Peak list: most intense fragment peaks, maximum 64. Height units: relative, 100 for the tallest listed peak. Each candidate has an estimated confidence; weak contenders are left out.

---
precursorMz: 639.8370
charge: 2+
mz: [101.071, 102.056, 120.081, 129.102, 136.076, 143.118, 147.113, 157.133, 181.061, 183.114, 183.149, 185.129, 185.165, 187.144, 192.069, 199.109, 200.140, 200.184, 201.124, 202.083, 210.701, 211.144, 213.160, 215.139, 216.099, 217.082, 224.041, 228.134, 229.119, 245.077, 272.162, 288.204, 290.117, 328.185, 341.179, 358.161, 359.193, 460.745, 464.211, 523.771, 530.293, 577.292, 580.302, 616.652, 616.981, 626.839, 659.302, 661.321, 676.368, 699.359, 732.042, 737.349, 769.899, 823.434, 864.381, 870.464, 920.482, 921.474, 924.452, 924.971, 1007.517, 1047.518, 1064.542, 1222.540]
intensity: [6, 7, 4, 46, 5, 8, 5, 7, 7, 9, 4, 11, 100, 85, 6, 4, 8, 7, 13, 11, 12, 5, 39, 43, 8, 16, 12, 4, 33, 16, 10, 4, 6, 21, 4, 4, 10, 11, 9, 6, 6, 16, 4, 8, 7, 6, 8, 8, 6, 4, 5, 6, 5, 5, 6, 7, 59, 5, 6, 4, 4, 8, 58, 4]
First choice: TLGSPFVLSSDR - very high
Modified residues: none; Monoisotopic mass: 1277.6616 Da; Share of listed intensity explained: 39%; Protein's organism: Bacillus subtilis
Assigned peaks: {"120.081": "immonium F", "187.144": "a2", "215.139": "b2", "272.162": "b3", "341.179": "b4-H2O", "359.193": "b4", "460.745": "y8++", "464.211": "y4", "523.771": "y10-H2O++", "577.292": "y5", "580.302": "y11-H2O++", "676.368": "y6", "823.434": "y7", "920.482": "y8", "1007.517": "y9", "1047.518": "y10-NH3", "1064.542": "y10"}

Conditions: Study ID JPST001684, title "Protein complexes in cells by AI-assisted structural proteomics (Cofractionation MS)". This sample is of Bacillus subtilis subsp. subtilis str. 168 origin. Protein digestion was performed with trypsin. Note that the instrument was Q Exactive.